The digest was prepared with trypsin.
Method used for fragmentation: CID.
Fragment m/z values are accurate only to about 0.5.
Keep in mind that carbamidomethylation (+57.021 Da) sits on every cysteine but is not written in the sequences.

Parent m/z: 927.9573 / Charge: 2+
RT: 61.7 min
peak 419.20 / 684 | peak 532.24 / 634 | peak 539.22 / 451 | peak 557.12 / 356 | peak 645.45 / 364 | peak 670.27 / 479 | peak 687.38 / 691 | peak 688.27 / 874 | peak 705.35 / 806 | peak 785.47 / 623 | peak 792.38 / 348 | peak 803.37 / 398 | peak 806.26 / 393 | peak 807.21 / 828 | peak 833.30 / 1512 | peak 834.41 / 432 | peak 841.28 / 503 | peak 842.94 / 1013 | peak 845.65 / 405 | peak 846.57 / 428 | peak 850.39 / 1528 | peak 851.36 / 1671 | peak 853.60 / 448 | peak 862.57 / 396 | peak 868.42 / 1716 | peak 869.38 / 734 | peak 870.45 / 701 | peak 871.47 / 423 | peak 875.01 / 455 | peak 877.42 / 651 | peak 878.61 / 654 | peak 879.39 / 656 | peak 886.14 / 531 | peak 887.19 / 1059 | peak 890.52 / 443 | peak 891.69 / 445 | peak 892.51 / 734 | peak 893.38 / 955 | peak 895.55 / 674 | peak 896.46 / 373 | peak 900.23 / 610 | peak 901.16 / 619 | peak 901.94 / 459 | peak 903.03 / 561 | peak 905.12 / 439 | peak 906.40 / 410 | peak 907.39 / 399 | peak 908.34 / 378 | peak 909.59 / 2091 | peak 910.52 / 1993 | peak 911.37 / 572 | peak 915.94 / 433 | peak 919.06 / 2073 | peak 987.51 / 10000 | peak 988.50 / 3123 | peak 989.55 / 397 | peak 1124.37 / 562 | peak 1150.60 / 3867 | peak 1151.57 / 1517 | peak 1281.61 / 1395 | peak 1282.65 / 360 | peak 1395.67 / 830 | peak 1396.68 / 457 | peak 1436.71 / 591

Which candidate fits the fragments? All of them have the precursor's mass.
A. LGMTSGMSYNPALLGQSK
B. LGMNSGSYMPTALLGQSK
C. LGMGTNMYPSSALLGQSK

The answer is C.

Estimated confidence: almost certain
Peak assignments: 987.51 = y10, 1150.60 = y11, 988.50 = y10 isotope, 919.06 = parent-H2O++, 868.42 = b8, 851.36 = b8-NH3, 850.39 = b8-H2O, 1151.57 = y11 isotope, 1281.61 = y12, 842.94 = y16++, 688.27 = b7-NH3, 1395.67 = y13, 705.35 = b7, 869.38 = b8 isotope, 687.38 = b7-H2O, 419.20 = y4, 532.24 = y5, 785.47 = y8-H2O, 1436.71 = b14, 1396.68 = y13 isotope, 890.52 = y9, 803.37 = y8, 645.45 = y6, 1282.65 = y12 isotope